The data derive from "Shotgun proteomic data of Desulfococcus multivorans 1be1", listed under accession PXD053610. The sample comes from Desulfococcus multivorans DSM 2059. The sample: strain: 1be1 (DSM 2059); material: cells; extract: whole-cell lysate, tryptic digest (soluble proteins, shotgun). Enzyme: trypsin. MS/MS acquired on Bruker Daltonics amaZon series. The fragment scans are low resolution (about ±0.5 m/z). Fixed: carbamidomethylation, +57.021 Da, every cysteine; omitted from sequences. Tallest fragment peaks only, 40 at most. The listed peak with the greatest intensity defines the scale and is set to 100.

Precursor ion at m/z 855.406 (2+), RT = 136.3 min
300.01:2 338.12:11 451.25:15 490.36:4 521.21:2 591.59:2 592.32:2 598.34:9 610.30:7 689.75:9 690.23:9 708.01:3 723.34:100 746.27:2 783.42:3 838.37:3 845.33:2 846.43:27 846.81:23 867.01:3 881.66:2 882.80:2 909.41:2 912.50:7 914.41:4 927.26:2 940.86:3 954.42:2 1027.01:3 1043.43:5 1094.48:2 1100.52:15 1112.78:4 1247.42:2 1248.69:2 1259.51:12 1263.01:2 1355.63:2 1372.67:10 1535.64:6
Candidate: YTPTFGMENAFIYR
Confidence: 99%
Runners-up: -
PTMs: none
Elemental formula: C80H112N18O22S
Backbone bonds with an ion: 9 of 13
Observed mass: 1708.797 Da
Order not shown by the fragments: Y1-T2, P3-F5, N9-A10
Assignments: 338.12 -> y2 | 451.25 -> y3 | 598.34 -> y4 | 783.42 -> y6 | 912.50 -> y7 | 1043.43 -> y8 | 1100.52 -> y9 | 723.34 -> y12++ | 610.30 -> b5 | 927.26 -> b8 | 1259.51 -> b11 | 1372.67 -> b12 | 1535.64 -> b13 | 592.32 -> b5-H2O | 909.41 -> b8-H2O | 1094.48 -> b10-H2O | 1355.63 -> b12-NH3 | 846.43 -> precursor-H2O++